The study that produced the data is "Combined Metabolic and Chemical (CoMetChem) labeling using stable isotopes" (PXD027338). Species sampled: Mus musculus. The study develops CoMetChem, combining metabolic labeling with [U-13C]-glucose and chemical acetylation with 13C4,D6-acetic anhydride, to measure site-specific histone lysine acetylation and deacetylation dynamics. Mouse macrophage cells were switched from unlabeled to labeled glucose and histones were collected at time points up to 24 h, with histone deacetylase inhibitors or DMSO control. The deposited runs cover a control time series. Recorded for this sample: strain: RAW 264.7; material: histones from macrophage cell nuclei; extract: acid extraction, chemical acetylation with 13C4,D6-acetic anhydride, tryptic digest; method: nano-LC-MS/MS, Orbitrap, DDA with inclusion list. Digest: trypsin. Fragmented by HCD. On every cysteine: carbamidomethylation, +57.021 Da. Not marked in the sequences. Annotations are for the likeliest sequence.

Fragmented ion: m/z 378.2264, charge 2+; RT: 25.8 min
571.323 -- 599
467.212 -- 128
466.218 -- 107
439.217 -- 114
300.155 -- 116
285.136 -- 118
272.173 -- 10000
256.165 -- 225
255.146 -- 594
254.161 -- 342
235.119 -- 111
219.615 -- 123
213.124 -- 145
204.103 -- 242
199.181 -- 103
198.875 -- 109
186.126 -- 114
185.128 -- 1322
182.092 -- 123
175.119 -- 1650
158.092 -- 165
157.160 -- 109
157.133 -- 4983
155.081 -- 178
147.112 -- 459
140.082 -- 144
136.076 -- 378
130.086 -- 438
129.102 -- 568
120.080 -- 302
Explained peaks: 157.133 a2 | 158.092 y1-NH3 | 175.119 y1 | 185.128 b2 | 254.161 y2-H2O | 255.146 y2-NH3 | 256.165 b3 | 272.173 y2 | 300.155 internal-ALD | 571.323 y5
Putative peptide: AIALDPR [0.85]
Mods: none | Elemental formula: C33H58N10O10 | Calculated mass: 754.4337 Da | Matched intensity: 83% | Bonds covered: 4 of 6 | Order not fixed by the main ion series: A1-I2, L4-D5